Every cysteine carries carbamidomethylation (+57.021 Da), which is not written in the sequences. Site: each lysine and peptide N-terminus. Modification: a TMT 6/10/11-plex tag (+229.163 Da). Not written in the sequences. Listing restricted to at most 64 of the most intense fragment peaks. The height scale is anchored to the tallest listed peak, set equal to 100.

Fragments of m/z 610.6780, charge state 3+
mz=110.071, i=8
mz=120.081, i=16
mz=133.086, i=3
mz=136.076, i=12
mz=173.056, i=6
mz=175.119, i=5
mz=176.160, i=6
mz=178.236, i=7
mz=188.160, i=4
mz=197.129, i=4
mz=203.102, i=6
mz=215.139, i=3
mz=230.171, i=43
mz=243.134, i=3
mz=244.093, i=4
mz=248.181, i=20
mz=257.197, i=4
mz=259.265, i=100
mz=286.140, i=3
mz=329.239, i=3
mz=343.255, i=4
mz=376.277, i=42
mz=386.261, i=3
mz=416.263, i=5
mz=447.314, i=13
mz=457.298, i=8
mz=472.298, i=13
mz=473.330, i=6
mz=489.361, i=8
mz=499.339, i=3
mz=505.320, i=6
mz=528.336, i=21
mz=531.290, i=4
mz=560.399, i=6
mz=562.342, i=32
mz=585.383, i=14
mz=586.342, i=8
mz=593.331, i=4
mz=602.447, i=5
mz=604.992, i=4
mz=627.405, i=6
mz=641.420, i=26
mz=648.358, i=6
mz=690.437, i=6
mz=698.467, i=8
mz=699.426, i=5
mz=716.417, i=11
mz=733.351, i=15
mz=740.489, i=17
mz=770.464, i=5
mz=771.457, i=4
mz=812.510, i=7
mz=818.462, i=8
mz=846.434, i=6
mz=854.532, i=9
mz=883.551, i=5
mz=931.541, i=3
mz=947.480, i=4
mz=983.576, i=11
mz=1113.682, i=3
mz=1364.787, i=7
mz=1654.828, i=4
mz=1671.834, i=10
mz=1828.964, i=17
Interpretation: IEILNATLSDDQLR (confidence 90%)
PTMs: only the fixed ones; Chemical formula: C76[13C]4H137N20[15N]O27; Calculated monoisotopic mass: 1829.0097 Da; Bond coverage: 11 of 13; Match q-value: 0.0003; From protein: UPF0738 protein YjbL (yjbL, O31610); Organism: Bacillus subtilis; Observed mass: 1829.012 Da; Order not shown by the fragments: S9-D10, Q12-L13
Fragment ions: 175.119 = y1 | 230.171 = intact tag | 343.255 = b1 | 416.263 = y3 | 472.298 = b2 | 531.290 = y4 | 585.383 = b3 | 698.467 = b4 | 733.351 = y6 | 812.510 = b5 | 846.434 = y7 | 883.551 = b6 | 947.480 = y8

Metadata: The biological material was derived from Bacillus subtilis PY79. Sample conditions: strain: PY79; material: mature spores; extract: high pH reversed-phase peptide fraction; fraction: 4. Protein digestion was performed with trypsin. The mass spectrometer used for acquisition was Orbitrap Fusion.